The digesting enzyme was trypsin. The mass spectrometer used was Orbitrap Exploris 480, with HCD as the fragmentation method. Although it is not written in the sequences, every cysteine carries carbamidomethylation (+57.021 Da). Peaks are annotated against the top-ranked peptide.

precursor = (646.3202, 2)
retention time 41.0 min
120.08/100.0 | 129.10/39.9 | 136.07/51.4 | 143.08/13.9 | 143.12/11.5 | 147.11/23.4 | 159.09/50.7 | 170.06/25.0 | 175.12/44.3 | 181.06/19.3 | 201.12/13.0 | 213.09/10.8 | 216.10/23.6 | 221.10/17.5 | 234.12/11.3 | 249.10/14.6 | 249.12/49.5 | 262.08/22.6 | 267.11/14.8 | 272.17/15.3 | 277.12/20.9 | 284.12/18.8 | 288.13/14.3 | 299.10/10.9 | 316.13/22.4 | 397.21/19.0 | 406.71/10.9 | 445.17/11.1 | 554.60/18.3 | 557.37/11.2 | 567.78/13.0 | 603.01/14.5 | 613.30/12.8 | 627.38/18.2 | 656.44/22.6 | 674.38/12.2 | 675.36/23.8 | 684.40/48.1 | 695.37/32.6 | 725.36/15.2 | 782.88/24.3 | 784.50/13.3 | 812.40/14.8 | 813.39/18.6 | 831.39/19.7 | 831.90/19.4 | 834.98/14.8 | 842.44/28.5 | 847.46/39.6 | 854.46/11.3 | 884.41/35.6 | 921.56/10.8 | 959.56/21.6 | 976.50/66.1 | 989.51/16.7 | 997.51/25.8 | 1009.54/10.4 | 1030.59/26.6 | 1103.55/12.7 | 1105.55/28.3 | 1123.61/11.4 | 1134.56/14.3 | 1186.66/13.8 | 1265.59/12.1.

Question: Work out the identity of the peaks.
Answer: Imm-Y (136.07); Imm-W (159.09); y1 (175.12); int. GPE (284.12); a2 (288.13); b2 (316.13); int. GPEL (397.21); b3 (445.17); y5 (627.38); y6 (684.40); y7 (847.46); y8 (976.50); y9 (1105.55)

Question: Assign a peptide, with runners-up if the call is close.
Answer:
1. WEEYGPELLR - 0.99